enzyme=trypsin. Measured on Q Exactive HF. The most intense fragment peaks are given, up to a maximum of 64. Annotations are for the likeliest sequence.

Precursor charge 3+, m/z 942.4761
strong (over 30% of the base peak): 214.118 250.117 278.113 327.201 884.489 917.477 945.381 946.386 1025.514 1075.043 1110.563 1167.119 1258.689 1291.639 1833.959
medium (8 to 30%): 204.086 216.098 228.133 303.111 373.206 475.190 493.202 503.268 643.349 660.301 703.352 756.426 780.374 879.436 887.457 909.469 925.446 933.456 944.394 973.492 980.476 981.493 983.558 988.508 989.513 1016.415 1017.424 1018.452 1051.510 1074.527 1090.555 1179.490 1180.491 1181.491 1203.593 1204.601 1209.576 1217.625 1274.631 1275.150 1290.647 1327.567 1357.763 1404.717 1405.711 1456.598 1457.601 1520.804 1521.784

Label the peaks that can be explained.
373.206	y3
643.349	y5
756.426	y6
884.489	y7
983.558	y8
1258.689	y10
1357.763	y11
1520.804	y12
1833.959	y15
917.477	y15^2
1025.514	y17^2
1075.043	y18^2
1110.563	y19^2
1167.119	y20^2
1217.625	y21^2
1274.631	y22^2
278.113	b2
493.202	b4
973.492	y16-NH3^2
475.190	b4-H2O
660.301	b6-NH3
250.117	a2
216.098	internal NT
228.133	internal QV

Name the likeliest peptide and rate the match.
NYNTLAVSEPSEYVFQVQLNRPEK - 99%

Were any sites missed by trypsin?
Zero.

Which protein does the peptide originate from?
Delta(3,5)-Delta(2,4)-dienoyl-CoA isomerase, mitochondrial (A0A7M7QM24), residues 55 to 78; it is shared, with other genes numbering 3.